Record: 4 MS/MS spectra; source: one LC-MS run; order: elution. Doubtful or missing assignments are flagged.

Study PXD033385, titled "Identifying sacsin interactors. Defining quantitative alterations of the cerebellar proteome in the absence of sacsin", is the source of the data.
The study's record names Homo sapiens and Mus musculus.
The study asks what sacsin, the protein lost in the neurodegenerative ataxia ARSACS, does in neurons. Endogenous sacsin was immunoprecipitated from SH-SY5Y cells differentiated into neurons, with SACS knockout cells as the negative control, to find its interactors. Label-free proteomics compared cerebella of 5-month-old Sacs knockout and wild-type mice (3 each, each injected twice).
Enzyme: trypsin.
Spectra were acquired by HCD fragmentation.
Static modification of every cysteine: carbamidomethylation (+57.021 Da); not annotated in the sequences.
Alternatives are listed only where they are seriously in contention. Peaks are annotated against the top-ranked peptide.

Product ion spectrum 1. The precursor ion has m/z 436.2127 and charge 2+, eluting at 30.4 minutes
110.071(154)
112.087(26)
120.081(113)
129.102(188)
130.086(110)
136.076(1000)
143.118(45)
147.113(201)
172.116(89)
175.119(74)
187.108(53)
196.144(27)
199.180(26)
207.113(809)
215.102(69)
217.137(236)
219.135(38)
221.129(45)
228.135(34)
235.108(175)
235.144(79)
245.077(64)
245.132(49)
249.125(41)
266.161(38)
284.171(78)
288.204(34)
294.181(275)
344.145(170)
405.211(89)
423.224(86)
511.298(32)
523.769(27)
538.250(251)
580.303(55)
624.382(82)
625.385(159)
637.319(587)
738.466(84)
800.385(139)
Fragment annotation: 147.113 (y1 +K) | 294.181 (y2 +F) | 423.224 (y3 +E) | 538.250 (y4 +D) | 637.319 (y5 +V) | 800.385 (y6 +Y) | 235.108 (b2 +AY) | 129.102 (y1-18) | 130.086 (y1-17) | 405.211 (y3-18) | 207.113 (a2) | 187.108 (int VD-28) | 215.102 (int VD) | 245.077 (int DE) | 344.145 (int VDE) | 120.081 (immonium F) | 136.076 (immonium Y)
Proposed sequence: AYVDEFK
Probability correct: 95%
Also possible: none found
Elemental formula: C41H58N8O13
Calculated mass: 870.4123 Da
Bonds covered: 6 of 6
Protein's organism: Mus musculus

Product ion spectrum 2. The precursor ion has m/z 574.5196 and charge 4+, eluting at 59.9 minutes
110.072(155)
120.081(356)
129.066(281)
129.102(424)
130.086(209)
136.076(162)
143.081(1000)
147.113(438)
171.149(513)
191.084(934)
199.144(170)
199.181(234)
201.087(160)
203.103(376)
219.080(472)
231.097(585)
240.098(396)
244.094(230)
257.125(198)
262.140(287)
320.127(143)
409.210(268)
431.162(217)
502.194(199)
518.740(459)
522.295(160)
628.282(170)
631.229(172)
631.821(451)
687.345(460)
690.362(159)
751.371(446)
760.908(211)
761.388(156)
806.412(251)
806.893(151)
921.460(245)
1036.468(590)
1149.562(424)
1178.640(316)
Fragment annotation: no assignments
Proposed sequence: none found

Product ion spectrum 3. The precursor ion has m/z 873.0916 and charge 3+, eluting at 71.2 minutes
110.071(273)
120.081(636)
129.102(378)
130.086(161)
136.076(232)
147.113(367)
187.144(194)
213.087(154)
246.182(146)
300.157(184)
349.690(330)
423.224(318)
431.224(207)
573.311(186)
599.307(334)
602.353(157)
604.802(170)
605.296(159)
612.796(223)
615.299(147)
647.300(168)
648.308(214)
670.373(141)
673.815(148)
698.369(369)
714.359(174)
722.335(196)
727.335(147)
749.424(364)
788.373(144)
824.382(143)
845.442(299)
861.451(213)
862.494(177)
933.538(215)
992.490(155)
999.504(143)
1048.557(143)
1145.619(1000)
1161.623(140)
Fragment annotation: no assignments
Proposed sequence: unknown

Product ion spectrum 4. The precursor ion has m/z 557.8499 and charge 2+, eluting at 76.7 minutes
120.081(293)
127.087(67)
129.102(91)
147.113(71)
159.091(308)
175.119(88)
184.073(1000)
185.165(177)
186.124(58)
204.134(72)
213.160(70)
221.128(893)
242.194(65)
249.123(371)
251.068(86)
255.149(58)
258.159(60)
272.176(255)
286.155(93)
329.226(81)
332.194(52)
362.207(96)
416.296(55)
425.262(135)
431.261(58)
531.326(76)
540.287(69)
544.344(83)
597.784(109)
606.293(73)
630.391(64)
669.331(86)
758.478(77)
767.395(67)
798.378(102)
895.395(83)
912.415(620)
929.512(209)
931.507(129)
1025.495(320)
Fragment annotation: no assignments
Proposed sequence: no peptide assigned
A peptide near this m/z would explain some peaks: TFLVWINEEDHLR, 3+, precursor 557.95. Ions: 175.119 (y1) | 249.123 (b2) | 362.207 (b3) | 425.262 (y3) | 540.287 (y4) | 669.331 (y5) | 798.378 (y6) | 912.415 (y7) | 1025.495 (y8)